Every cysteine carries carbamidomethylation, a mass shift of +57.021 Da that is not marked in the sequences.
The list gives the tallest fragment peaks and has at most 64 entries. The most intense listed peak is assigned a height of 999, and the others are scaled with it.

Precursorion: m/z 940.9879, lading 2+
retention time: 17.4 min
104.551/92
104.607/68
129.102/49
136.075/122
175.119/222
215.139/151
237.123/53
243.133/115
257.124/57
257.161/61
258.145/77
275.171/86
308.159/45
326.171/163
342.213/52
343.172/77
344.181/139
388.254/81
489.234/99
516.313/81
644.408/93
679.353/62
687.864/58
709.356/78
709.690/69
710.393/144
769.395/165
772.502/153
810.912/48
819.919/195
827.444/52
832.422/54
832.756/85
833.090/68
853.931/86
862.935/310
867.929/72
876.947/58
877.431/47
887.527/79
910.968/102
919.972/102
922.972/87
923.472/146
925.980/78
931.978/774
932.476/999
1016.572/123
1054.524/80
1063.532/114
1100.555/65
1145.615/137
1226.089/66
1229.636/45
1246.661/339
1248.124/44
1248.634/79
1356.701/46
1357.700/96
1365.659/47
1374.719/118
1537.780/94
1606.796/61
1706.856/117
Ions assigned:
175.119,y1 +R
516.313,y4 +N(+0.98)LL
644.408,y5 +K
772.502,y6 +K
887.527,y7 +D
1016.572,y8 +E
1145.615,y9 +E
1246.661,y10 +T
1374.719,y11 +Q
687.864,y11(2+)
1537.780,y12 +Y
769.395,y12(2+)
819.919,y13(2+) +T
243.133,b2 +EL
344.181,b3 +T
1365.659,b11
1706.856,b14 +N(+0.98)LL
853.931,b14(2+)
1229.636,y10-NH3
1356.701,y11-H2O
1357.700,y11-NH3
679.353,y11-NH3(2+)
810.912,y13-H2O(2+)
326.171,b3-H2O
489.234,b4-H2O
215.139,a2
931.978,prec-H2O(2+)
932.476,prec-NH3(2+)
136.075,imm. Y
Rank 1: ELTYQTEEDKKN(+0.98)LLR (90%)
Formula: C81H133N21O30
Calculated monoisotopic mass: 1879.9527 Da
Precursor mass error: +4.5 ppm
Backbone bonds with an ion: 11 of 14
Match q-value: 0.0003
Observed mass: 1879.961 Da
Residues the ladder does not order: E1-L2, N12-L14

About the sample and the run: Material from Homo sapiens was analysed. Sample details: material: right atrium biopsy; clinical group: mitral valve regurgitation; fraction: 12. Protease: trypsin. MS2 spectra: HCD, acquired on Q Exactive.